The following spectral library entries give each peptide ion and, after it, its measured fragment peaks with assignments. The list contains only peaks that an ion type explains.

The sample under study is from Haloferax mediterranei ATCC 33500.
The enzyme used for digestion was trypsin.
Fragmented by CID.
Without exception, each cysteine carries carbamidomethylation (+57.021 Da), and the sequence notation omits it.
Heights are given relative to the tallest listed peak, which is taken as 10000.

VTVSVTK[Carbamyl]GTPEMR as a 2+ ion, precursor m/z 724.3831
(72.080 8407) "V immonium"
(183.112 5605) "b2-18"
(201.123 3726) "b2"
(227.101 1409) "internal-PE"
(282.180 6316) "b3-18"
(306.156 4232) "y2"
(369.214 4419) "b4-18"
(387.220 4621) "b4"
(422.203 1360) "y7-18^2+"
(468.281 1872) "b5-18"
(481.743 1340) "y8^2+"
(486.294 756) "b5"
(532.252 8111) "y4"
(574.779 1157) "y10^2+"
(615.308 2277) "y11-18^2+"
(624.321 5036) "y11^2+"
(633.306 4071) "y5"
(674.846 1002) "y12^2+"
(690.324 10000) "y6"
(715.376 4071) "parent-18^2+"
(715.873 6487) "parent-17^2+"
(758.438 1175) "b7"
(844.398 638) "y7-17"
(861.421 2439) "y7"
(899.479 640) "b9-17"
(916.513 1152) "b9"
(945.444 3064) "y8-17"
(962.471 6642) "y8"
(1061.537 1325) "y9"
(1131.542 1594) "y10-17"
(1148.569 3581) "y10"
Probability: 90%

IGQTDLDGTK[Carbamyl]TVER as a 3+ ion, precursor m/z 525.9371
(86.096 10000) "L/I immonium"
(88.038 905) "D immonium"
(101.070 1411) "Q immonium"
(175.119 2520) "y1"
(252.647 1087) "y4^2+"
(299.173 971) "b3"
(304.160 1037) "y2"
(329.686 522) "y5-17^2+"
(344.146 809) "internal-DLD"
(382.204 424) "b4-18"
(400.218 515) "b4"
(403.229 1051) "y3"
(408.218 397) "y7-18^2+"
(417.231 784) "y7^2+"
(504.276 4001) "y4"
(515.243 724) "b5"
(610.318 342) "b6-18"
(658.351 839) "y5-17"
(675.377 1066) "y5"
(694.345 474) "y12-18^2+"
(722.855 580) "y13-18^2+"
(759.396 428) "y6-17"
(948.464 386) "y8"
Probability: 90%

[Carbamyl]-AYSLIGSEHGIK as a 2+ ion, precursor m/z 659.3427
(84.081 1731) "K-17 immonium"
(86.096 916) "L/I immonium"
(110.072 589) "H immonium"
(115.048 995) "b1"
(136.075 10000) "Y immonium"
(147.112 1748) "y1"
(278.116 1882) "b2"
(317.216 1729) "y3"
(347.134 3422) "b3-18"
(371.224 585) "internal-SLIG"
(460.221 5821) "b4-18"
(478.225 2548) "b4"
(520.783 2117) "y10^2+"
(583.313 495) "y5"
(591.304 1052) "b5"
(602.326 3493) "y11^2+"
(650.330 2387) "parent-18^2+"
(727.366 8558) "y7"
(822.434 1430) "y8-18"
(840.456 3658) "y8"
(953.534 559) "y9"
(1040.577 1132) "y10"
(1171.569 1112) "b11"
(1203.627 962) "y11"
Probability: 85%

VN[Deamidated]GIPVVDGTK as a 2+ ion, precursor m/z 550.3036
(70.064 1247) "P immonium"
(72.080 3753) "V immonium"
(86.096 2285) "L/I immonium"
(187.108 848) "a2"
(197.127 814) "internal-PV"
(215.106 1813) "b2"
(272.125 7045) "b3"
(286.138 358) "internal-N[Deamidated]GI"
(305.179 878) "y3"
(357.213 6477) "a4"
(385.208 2631) "b4"
(420.207 1047) "y4"
(519.274 453) "y5"
(541.781 222) "parent-17^2+"
(569.294 231) "internal-PVVDGT"
(618.345 389) "y6"
(697.388 314) "y7-18"
(715.399 10000) "y7"
(885.501 1442) "y9"
(1000.521 662) "y10"
Probability: 99%